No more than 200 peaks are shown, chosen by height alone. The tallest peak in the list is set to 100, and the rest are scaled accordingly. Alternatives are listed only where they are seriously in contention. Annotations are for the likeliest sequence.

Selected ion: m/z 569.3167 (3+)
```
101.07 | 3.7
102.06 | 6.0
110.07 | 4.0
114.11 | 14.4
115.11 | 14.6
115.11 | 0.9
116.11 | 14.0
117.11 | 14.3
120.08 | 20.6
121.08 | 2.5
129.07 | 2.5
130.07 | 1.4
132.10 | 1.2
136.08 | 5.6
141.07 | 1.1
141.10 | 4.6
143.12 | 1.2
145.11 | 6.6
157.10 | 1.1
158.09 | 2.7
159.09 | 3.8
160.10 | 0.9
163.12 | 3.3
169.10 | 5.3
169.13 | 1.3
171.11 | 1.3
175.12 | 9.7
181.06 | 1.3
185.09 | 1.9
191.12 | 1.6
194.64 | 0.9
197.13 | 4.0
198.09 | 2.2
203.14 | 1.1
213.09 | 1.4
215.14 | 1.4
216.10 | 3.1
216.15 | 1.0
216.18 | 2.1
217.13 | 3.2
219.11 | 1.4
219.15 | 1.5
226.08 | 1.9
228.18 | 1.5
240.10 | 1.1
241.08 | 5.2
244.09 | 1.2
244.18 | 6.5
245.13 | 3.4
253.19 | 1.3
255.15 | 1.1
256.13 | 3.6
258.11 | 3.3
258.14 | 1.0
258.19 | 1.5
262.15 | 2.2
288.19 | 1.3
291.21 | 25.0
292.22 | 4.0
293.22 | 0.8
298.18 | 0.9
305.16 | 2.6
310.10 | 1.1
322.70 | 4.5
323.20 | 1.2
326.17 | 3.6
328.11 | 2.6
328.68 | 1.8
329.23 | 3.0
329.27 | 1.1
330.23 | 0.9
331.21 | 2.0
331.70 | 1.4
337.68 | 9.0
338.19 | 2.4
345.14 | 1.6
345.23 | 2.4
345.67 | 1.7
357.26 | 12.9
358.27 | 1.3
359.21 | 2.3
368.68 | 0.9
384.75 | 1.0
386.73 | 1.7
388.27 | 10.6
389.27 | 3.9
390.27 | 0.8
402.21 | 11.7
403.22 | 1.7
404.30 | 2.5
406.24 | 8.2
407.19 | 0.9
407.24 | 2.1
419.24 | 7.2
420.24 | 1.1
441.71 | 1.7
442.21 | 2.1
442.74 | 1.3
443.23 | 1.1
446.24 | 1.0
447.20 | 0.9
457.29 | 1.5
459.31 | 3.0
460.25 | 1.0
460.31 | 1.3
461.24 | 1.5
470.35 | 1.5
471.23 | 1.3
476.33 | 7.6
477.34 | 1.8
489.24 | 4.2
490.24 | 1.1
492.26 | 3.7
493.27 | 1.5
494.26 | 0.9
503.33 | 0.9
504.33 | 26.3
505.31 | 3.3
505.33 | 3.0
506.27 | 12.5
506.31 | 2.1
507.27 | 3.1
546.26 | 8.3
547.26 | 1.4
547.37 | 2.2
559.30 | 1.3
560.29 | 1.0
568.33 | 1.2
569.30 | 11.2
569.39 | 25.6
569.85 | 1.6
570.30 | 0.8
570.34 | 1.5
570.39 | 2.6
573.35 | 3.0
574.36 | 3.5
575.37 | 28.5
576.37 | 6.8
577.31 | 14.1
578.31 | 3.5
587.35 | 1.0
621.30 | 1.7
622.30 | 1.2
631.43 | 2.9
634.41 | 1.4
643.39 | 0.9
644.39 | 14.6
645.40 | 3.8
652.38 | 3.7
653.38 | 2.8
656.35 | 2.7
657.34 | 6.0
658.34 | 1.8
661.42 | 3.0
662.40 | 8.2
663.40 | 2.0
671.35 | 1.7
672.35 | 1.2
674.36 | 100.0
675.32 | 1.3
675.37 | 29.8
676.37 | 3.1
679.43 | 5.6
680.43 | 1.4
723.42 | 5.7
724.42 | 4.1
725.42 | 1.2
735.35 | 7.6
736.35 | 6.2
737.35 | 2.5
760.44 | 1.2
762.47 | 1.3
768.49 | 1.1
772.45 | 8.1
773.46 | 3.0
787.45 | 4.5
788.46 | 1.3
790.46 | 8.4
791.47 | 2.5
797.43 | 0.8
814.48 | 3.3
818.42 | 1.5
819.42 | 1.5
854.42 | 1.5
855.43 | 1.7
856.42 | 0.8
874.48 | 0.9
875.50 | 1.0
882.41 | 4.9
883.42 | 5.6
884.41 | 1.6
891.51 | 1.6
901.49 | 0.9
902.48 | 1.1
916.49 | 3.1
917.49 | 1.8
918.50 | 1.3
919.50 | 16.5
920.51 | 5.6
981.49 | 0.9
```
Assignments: y1 = 175.12, y3 = 419.24, y4 = 506.27, y5 = 577.31, y6 = 674.36, y6++ = 337.68, y7 = 787.45, y8 = 916.49, b1 = 244.18, b2 = 357.26, b3 = 504.33, b4 = 575.37, b5 = 662.40, b6 = 790.46, b7 = 919.50, y1-NH3 = 158.09, y2-NH3 = 305.16, y3-NH3 = 402.21, y4-NH3++ = 245.13, y5-H2O = 559.30, y6-H2O = 656.35, y6-NH3 = 657.34, y6-H2O++ = 328.68, b5-H2O = 644.39, b6-H2O = 772.45, b7-H2O = 901.49, b7-NH3 = 902.48, a1 = 216.18, a2 = 329.27, a3 = 476.33, a4 = 547.37, a6 = 762.47, a7 = 891.51, internal PA-CO = 141.10, internal SP-CO = 157.10, internal PA = 169.10, internal SP = 185.09, internal FA-CO = 191.12, internal SQ-H2O = 198.09, internal SQ = 216.10, internal FA = 219.11, internal QE-H2O = 240.10, internal PAS = 256.13, internal QE = 258.11, internal SQE = 345.14, immonium Q = 101.07, immonium E = 102.06, immonium F = 120.08, tag ion = 145.11, tag reporter = 114.11, tag reporter = 115.11, tag reporter = 115.11, tag reporter = 116.11, tag reporter = 117.11, immonium F iso1 = 121.08, y6++ iso1 = 338.19, b2 iso1 = 358.27, y3-NH3 iso1 = 403.22, y3 iso1 = 420.24, a3 iso1 = 477.34, b3 iso1 = 505.33, y4 iso1 = 507.27, b4 iso1 = 576.37, y5 iso1 = 578.31, b5-H2O iso1 = 645.40, y6-NH3 iso1 = 658.34, b5 iso1 = 663.40, y6 iso1 = 675.37, y6 iso2 = 676.37, b6-H2O iso1 = 773.46, y7 iso1 = 788.46, b6 iso1 = 791.47, y8 iso1 = 917.49, y8 iso2 = 918.50, b7 iso1 = 920.51
Likeliest peptide: [iTRAQ4plex]-VLFASQEIPASPFR
Posterior probability: 99%
Close rivals: nothing close
Modifications: an iTRAQ 4-plex tag on the N-terminus
Bond coverage: 12 of 13
Protein's organism: Mus musculus
Residues the ladder does not order: P12-F13

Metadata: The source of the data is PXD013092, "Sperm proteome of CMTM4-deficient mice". The origin of the sample is Mus musculus. Conditions of this sample: material: sperm; itraq mix: Cmtm4 knockout and wild type. The proteins underwent trypsin digestion. For these measurements the instrument was Q Exactive.